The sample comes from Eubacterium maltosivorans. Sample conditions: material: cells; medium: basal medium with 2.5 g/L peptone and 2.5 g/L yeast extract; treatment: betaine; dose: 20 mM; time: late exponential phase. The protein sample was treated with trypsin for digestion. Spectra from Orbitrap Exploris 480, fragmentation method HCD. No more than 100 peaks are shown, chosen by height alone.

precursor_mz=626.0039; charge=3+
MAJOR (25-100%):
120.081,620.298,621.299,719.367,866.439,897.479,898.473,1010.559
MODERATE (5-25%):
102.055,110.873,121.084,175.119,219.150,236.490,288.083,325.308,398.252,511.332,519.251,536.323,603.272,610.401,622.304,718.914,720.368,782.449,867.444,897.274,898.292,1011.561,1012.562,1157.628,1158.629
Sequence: RIQLVGDDLFVTNTER - 0.99
Mods: none
Molecular formula: C81H134N24O27
Calculated mass: 1874.9850 Da
Precursor mass error: +2.6 ppm
Matched intensity: 87%
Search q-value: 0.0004
Protein's organism: Eubacterium maltosivorans
Measured neutral mass: 1874.990 Da
Stretches of unproven order: R1-Q3, G6-D7, N13-E15
Marked peaks: 175.119 y1, 519.251 y4, 620.298 y5, 719.367 y6, 866.439 y7, 398.252 b3, 511.332 b4, 610.401 b5, 782.449 b7, 897.479 b8, 1010.559 b9, 1157.628 b10, 603.272 y5-NH3, 288.083 internal GDD, 102.055 immonium E, 120.081 immonium F, 121.084 immonium F 13C, 621.299 y5 13C, 622.304 y5 13C2, 720.368 y6 13C, 867.444 y7 13C, 1011.561 b9 13C, 1012.562 b9 13C2, 1158.629 b10 13C